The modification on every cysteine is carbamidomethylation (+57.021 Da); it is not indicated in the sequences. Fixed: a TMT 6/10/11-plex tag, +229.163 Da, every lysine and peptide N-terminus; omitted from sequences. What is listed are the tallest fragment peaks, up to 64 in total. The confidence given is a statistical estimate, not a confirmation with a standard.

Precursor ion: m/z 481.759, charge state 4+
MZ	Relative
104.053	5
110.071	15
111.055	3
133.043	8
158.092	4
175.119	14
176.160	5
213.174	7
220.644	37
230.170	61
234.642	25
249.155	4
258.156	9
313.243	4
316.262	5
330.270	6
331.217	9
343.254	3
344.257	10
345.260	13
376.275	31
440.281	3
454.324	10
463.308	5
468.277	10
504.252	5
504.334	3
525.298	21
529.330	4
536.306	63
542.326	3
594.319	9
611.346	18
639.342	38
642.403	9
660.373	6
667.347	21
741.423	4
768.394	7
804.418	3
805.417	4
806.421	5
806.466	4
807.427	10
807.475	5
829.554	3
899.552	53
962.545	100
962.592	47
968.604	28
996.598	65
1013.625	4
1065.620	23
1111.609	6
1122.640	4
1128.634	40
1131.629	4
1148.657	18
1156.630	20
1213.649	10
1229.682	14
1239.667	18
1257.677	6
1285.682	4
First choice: THGNKCTMCK - near certain, 99%
Mods: only the fixed ones
Chemical formula: C71[13C]12H141N20[15N]3O22S3
Calculated mass: 1923.0097 Da
Intensity explained: 53%
Bonds covered: 9 of 9
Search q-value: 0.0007
Source protein: Serine protease inhibitor Kazal-type 5 (SPINK5, Q9NQ38)
Position in protein: 802-811
Organism: Homo sapiens
Measured neutral mass: 1923.007 Da
Fragment matches: imm M (104.053) | imm H (110.071) | imm C(cam) (133.043) | cleaved tag (230.170) | b2++ (234.642) | b1 (331.217) | y1 (376.275) | a2 (440.281) | b2 (468.277) | b3 (525.298) | GNK internal (529.330) | y2 (536.306) | a4 (611.346) | b4 (639.342) | y3 (667.347) | y4 (768.394) | a5 (968.604) | b5 (996.598) | a6 (1128.634) | b6 (1156.630) | a7 (1229.682) | b7-H2O (1239.667) | b7 (1257.677) | y6 (1285.682)

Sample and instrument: The sample analysed here came from Homo sapiens. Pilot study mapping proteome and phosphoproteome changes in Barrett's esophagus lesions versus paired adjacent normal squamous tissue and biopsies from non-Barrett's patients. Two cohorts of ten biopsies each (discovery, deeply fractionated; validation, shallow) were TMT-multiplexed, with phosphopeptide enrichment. Experimental condition: material: esophageal biopsy; multiplexed: Barrett's esophagus, paired adjacent normal and non-Barrett's control biopsies. Proteins were cut into peptides with trypsin. Data were collected on Q Exactive HF-X. Multiply charged fragments may be listed at their singly charged m/z, since the data were charge-deconvoluted.